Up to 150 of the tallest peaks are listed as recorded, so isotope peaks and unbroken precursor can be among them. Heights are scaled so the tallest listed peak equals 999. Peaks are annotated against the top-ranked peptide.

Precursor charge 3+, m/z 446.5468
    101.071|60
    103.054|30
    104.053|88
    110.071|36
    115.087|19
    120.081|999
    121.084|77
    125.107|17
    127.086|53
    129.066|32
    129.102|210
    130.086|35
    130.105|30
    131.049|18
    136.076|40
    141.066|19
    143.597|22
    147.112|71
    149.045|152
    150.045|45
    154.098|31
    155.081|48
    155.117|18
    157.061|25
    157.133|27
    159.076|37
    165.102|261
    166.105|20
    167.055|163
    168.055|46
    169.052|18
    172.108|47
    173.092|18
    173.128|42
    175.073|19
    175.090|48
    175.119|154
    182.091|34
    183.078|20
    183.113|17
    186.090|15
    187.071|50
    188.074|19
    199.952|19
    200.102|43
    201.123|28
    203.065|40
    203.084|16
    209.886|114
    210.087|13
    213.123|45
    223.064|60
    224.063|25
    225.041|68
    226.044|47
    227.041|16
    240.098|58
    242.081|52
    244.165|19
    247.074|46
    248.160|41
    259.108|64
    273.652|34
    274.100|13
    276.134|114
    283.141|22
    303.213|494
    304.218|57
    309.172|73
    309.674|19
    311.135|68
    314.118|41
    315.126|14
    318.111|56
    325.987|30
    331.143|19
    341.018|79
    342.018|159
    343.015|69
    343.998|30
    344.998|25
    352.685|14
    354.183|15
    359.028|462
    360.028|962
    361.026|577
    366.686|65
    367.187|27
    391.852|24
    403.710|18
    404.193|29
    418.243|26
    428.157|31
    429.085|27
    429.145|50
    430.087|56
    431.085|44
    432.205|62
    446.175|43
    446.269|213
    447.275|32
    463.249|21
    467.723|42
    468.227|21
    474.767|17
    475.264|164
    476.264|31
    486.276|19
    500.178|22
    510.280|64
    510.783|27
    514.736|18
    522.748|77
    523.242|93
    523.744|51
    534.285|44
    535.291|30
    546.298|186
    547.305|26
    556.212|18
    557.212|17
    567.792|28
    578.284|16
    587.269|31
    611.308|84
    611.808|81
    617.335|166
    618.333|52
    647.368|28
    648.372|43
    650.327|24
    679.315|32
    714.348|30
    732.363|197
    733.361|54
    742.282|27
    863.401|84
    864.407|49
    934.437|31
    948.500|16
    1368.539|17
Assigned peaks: 175.12 = y1+, 303.21 = y2+, 418.24 = y3+, 475.26 = y4+, 546.30 = y5+, 273.65 = y5++, 617.34 = y6+, 309.17 = y6++, 732.36 = y7+, 366.69 = y7++, 863.40 = y8+, 432.21 = y8++, 934.44 = y9+, 467.72 = y9++, 276.13 = b2+, 404.19 = b3+, 143.60 = y2-NH3++, 714.35 = y7-H2O+, 522.75 = y10-H2O++, 523.24 = y10-NH3++, 587.27 = y11-NH3++, 259.11 = b2-NH3+, 200.10 = int(AAG), 318.11 = int(AMD), 331.14 = int(QAM), 101.07 = imm(Q), 104.05 = imm(M), 120.08 = imm(F), 121.08 = imm(F) 13C, 304.22 = y2+ 13C, 309.67 = y6++ 13C, 367.19 = y7++ 13C, 468.23 = y9++ 13C, 476.26 = y4+ 13C, 523.74 = y10-NH3++ 13C, 547.31 = y5+ 13C, 618.33 = y6+ 13C, 733.36 = y7+ 13C, 864.41 = y8+ 13C
Proposed sequence: FQQAMDAAGDKR [secure, 99%]
Monoisotopic mass: 1336.6194 Da
Precursor error: -0.6 ppm
Share of listed intensity explained: 38%
Bonds covered: 10 of 11
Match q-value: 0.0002
Precursor neutral mass: 1336.619 Da
Order not shown by the fragments: F1-Q2

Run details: The sample was digested using trypsin. MS used: Q Exactive HF.